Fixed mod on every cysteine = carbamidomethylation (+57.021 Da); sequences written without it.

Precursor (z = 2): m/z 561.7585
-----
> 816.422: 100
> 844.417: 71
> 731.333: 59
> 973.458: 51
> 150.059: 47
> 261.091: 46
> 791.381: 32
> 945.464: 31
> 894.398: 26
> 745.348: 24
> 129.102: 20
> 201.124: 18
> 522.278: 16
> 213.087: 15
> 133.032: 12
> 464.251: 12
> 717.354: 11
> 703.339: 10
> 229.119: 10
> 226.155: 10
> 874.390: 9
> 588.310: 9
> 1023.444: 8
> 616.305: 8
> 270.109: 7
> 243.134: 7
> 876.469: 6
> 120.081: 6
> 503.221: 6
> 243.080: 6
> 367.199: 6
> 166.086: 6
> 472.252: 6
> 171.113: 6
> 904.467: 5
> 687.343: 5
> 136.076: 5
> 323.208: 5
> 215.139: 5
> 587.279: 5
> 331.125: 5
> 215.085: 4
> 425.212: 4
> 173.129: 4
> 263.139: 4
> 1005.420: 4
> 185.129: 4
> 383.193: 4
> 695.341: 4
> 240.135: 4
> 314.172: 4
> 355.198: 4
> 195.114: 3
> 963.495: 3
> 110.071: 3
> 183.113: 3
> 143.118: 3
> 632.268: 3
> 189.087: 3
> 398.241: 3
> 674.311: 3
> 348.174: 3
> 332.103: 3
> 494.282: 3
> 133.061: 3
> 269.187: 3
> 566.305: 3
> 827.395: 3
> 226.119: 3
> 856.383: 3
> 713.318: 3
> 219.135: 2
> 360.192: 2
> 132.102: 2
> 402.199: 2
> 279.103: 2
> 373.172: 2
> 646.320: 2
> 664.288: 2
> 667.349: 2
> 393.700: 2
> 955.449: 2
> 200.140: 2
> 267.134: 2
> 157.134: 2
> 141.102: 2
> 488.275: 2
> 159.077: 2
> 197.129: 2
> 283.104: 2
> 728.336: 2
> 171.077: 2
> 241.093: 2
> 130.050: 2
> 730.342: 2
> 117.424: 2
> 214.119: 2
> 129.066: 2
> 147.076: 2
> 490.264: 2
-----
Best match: VESRDSGLEM, secure, 99%
Modifications: none
Formula: C44H75N13O19S
Monoisotopic mass: 1121.5023 Da
Error: +0.1 ppm
Bonds covered: 8 of 9
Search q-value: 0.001
Termini: one end was not made by the enzyme
Stretches of unproven order: S3-R4
Fragment matches: {"y1": 150.059, "y2": 279.103, "y8": 894.398, "y9": 1023.444, "b2": 229.119, "b4": 472.252, "b5": 587.279, "b6": 674.311, "b7": 731.333, "b8": 844.417, "b9": 973.458, "y2-H2O": 261.091, "y9-H2O²⁺": 503.221, "b7-H2O": 713.318, "b8-NH3": 827.395, "b9-H2O": 955.449, "a2": 201.124, "a6": 646.320, "a7": 703.339, "a8": 816.422, "a9": 945.464, "internal GL-CO": 143.118, "internal GL": 171.113, "internal LE-CO": 215.139, "internal LE": 243.134, "internal DSGL": 373.172}

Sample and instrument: Organism: Caenorhabditis elegans. Digested with chymotrypsin.